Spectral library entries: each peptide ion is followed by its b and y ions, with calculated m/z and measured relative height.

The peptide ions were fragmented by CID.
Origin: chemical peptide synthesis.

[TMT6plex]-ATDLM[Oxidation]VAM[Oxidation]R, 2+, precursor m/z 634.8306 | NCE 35
301.207   4 b1
376.693   7 y6++
393.191   3 y3
402.255   3 b2
492.260   2 y4
517.282   100 b3
752.379   57 y6
777.401   6 b5
867.406   2 y7
876.470   10 b6
947.507   7 b7
968.454   6 y8
1094.542   7 b8

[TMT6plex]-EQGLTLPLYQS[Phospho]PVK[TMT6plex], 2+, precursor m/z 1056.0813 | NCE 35
359.213   6 b1
376.276   35 y1
475.344   6 y2
487.271   9 b2
544.293   10 b3
572.397   87 y3
620.831   1 y8++
657.377   22 b4
677.373   2 y9++
727.896   6 y10++
739.395   7 y4
758.425   37 b5
784.439   4 y11++
812.949   5 y12++
867.454   19 y5
871.509   100 b6
876.979   6 y13++
968.561   14 b7
1030.517   13 y6
1081.646   19 b8
1143.601   43 y7
1240.654   41 y8
1244.709   19 b9
1353.738   7 y9
1372.767   14 b10
1454.786   7 y10
1539.766   4 b11
1567.870   2 y11
1624.891   3 y12
1636.818   3 b12
1735.887   14 b13
1752.950   2 y13

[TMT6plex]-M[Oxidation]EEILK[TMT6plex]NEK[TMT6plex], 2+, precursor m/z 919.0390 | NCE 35
376.276   100 y1
488.813   20 y4++
506.248   20 b2
601.897   20 y6++
619.361   40 y3
635.291   20 b3
666.419   40 y7++
731.405   60 b8++
748.375   40 b4
861.459   40 b5
976.619   40 y4
1089.703   40 y5
1202.787   40 y6
1218.717   40 b6
1331.830   20 y7
1461.802   40 b8

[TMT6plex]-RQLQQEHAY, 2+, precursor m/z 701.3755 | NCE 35
378.240   1 b4++
386.271   3 b1
390.177   7 y3
442.269   3 b5++
506.790   33 b6++
514.330   2 b2
519.220   2 y4
575.320   100 b7++
610.839   60 b8++
627.414   5 b3
647.278   4 y5
755.473   8 b4
883.531   6 b5
888.421   2 y7
1012.574   20 b6
1016.480   2 y8
1149.633   1 b7

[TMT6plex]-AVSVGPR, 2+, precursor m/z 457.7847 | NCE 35
175.119   27 y1
258.150   3 y5++
272.172   10 y2
301.207   24 b1
329.193   15 y3
400.276   39 b2
428.262   13 y4
487.308   43 b3
515.294   23 y5
586.376   59 b4
614.362   38 y6
643.398   100 b5
740.450   16 b6

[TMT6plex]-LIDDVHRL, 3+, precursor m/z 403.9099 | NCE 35
132.102   2 y1
213.135   32 y3++
262.669   100 y4++
288.203   12 y2
320.182   27 y5++
343.254   6 b1
377.696   5 y6++
425.262   65 y3
456.338   12 b2
461.763   6 b6++
524.330   5 y4
539.814   6 b7++
571.365   21 b3
639.357   3 y5
686.392   75 b4
754.384   1 y6
785.461   6 b5

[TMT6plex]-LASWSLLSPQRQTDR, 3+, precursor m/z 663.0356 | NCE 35
343.254   5 b1
414.291   4 b2
450.736   2 y7++
494.252   2 y8++
501.323   5 b3
519.252   2 y4
550.794   1 y9++
607.336   1 y10++
650.852   2 y11++
687.403   3 b4
734.927   2 b11++
743.892   3 y12++
774.435   11 b5
787.408   7 y13++
798.957   2 b12++
822.926   19 y14++
849.480   3 b13++
887.519   11 b6
900.465   1 y7
906.994   100 b14++
1000.603   5 b7
1087.635   4 b8

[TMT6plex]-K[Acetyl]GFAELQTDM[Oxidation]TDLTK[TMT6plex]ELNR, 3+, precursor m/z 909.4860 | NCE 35
400.276   2 b1
402.246   1 y3
551.843   6 y7++
604.366   1 b3
675.403   1 b4
733.398   3 y10++
804.445   4 b5
888.546   100 y5
917.529   2 b6
1045.588   2 b7
1102.678   1 y7
1164.091   2 y18++
1217.705   1 y8
1261.663   5 b9
1276.670   2 b18++
1624.773   1 b12

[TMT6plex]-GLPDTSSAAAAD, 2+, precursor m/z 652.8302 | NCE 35
276.119   40 y3
347.156   20 y4
400.276   60 b2
800.435   40 b6
905.385   20 y10
958.504   60 b8
1029.541   100 b9
1100.578   20 b10

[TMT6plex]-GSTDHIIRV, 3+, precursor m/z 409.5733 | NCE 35
274.187   2 y2
319.211   21 y5++
364.182   60 b5++
374.224   3 b2
376.724   100 y6++
387.271   36 y3
420.724   6 b6++
475.271   2 b3
500.355   33 y4
555.317   2 b8++
590.298   36 b4
637.414   2 y5
727.357   5 b5

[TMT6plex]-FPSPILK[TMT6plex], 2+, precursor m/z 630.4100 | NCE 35
350.252   10 y4++
376.276   15 y1
377.239   66 b1
442.294   1 y6++
474.291   2 b2
489.360   14 y2
561.323   9 b3
602.444   4 y3
699.497   22 y4
771.460   5 b5
786.529   5 y5
883.581   100 y6
884.544   74 b6

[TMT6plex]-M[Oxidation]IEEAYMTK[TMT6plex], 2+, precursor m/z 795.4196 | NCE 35
376.276   67 y1
377.206   62 b1
386.217   5 y4++
477.323   60 y2
490.290   24 b2
550.778   2 y7++
608.364   92 y3
619.332   63 b3
748.375   52 b4
771.427   96 y4
819.412   40 b5
842.464   81 y5
971.507   100 y6
982.475   45 b6
1100.550   58 y7
1113.516   45 b7
1213.634   66 y8
1214.563   63 b8

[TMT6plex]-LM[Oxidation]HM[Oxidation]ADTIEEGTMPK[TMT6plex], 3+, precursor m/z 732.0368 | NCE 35
343.254   2 b1
376.276   6 y1
446.244   1 y6++
473.328   100 y2
480.728   2 b6++
490.290   3 b2
531.252   5 b7++
587.794   5 b8++
604.369   12 y3
617.831   2 y9++
627.349   2 b3
652.315   21 b9++
675.345   2 y10++
705.417   15 y4
710.863   17 y11++
716.836   33 b10++
745.347   12 b11++
762.438   12 y5
774.384   5 b4
795.871   35 b12++
845.421   2 b5
852.910   64 y13++
861.391   38 b13++
891.481   6 y6
909.917   1 b14++
960.448   1 b6
1020.523   9 y7
1133.607   2 y8
1174.580   3 b8
1234.655   2 y9
1303.622   1 b9